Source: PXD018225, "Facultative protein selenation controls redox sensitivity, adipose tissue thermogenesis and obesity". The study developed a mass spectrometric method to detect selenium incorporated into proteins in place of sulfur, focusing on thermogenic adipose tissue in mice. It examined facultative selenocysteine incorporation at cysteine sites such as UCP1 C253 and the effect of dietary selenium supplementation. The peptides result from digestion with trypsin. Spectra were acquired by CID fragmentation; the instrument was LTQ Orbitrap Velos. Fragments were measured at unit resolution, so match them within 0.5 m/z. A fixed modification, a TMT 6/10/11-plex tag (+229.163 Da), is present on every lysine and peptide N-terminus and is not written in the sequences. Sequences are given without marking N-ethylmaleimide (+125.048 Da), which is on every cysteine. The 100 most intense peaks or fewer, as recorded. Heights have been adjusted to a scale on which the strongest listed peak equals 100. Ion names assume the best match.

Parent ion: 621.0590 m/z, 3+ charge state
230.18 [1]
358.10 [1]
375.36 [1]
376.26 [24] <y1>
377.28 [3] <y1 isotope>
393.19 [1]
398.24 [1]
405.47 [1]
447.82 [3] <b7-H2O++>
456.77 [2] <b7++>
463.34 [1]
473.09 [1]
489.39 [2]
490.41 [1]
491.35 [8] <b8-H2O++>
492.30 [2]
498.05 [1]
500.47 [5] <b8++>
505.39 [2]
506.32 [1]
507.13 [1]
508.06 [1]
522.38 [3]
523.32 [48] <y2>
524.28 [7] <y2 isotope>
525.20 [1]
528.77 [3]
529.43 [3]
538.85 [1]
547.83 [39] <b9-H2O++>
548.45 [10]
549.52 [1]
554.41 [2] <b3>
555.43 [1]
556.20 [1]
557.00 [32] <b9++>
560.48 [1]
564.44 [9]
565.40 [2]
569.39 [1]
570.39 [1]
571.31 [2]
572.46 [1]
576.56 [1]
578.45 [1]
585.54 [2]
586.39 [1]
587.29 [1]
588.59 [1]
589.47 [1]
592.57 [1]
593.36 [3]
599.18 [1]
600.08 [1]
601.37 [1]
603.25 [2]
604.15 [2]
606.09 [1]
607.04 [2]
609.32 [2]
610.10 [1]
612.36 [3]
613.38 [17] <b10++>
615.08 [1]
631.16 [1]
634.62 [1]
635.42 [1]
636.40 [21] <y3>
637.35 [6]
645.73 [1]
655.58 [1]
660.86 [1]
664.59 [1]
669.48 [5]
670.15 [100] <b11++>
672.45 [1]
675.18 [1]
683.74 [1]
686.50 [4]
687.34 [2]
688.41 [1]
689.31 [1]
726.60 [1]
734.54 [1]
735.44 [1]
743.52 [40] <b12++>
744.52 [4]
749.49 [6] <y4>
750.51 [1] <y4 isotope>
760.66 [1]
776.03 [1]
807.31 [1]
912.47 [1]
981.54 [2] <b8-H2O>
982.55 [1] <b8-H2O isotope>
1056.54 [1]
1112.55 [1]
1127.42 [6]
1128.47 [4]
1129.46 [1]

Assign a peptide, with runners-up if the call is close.
QPVTASVSLLIFK (99%)

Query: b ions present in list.
b3, b7, b8, b9, b10, b11 and b12.

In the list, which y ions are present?
y1, y2, y3 and y4.

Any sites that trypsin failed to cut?
Zero missed sites.

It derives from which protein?
Enoyl-[acyl-carrier-protein] reductase, mitochondrial (Mecr, Q9DCS3), residues 291 to 303.